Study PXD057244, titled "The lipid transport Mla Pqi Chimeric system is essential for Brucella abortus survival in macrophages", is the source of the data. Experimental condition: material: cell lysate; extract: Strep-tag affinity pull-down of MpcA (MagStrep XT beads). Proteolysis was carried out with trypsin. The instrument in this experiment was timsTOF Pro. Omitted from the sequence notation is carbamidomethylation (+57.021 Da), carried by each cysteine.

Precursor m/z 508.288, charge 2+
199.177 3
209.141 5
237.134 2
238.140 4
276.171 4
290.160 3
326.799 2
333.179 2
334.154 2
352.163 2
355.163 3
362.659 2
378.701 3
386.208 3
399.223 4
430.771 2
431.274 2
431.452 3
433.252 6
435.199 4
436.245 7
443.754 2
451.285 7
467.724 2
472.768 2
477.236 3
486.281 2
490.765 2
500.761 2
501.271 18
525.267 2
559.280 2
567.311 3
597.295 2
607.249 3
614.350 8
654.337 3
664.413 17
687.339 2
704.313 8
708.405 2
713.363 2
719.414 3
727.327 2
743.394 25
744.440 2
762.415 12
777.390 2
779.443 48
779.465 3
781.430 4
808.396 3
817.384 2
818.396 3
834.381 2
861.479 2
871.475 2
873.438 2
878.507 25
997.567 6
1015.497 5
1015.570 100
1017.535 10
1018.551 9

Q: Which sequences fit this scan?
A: HVDTIFKR 0.99

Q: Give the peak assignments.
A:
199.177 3 unassigned
209.141 5 a2
237.134 2 b2
238.140 4 unassigned
276.171 4 unassigned
290.160 3 unassigned
326.799 2 unassigned
333.179 2 unassigned
334.154 2 b3-H2O
352.163 2 b3
355.163 3 unassigned
362.659 2 unassigned
378.701 3 unassigned
386.208 3 unassigned
399.223 4 unassigned
430.771 2 unassigned
431.274 2 unassigned
431.452 3 unassigned
433.252 6 y3-NH3
435.199 4 b4-H2O
436.245 7 unassigned
443.754 2 unassigned
451.285 7 unassigned
467.724 2 unassigned
472.768 2 unassigned
477.236 3 int DTIF
486.281 2 unassigned
490.765 2 unassigned
500.761 2 unassigned
501.271 18 unassigned
525.267 2 unassigned
559.280 2 unassigned
567.311 3 unassigned
597.295 2 unassigned
607.249 3 unassigned
614.350 8 unassigned
654.337 3 unassigned
664.413 17 y5
687.339 2 unassigned
704.313 8 unassigned
708.405 2 unassigned
713.363 2 b6
719.414 3 unassigned
727.327 2 unassigned
743.394 25 unassigned
744.440 2 unassigned
762.415 12 y6-NH3
777.390 2 unassigned
779.443 48 y6
779.465 3 unassigned
781.430 4 unassigned
808.396 3 unassigned
817.384 2 unassigned
818.396 3 unassigned
834.381 2 unassigned
861.479 2 y7-NH3
871.475 2 unassigned
873.438 2 unassigned
878.507 25 y7
997.567 6 unassigned
1015.497 5 unassigned
1015.570 100 parent
1017.535 10 unassigned
1018.551 9 unassigned

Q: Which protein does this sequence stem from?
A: Adenylosuccinate lyase (purB, Q57DQ7), residues 423 to 430.

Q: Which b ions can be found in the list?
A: b2, b3 and b6.

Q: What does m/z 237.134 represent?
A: The annotation at m/z 237.134 is b2, which stands for the first 2 residues (HV), charge 1+.

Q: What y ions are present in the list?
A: y5, y6 and y7.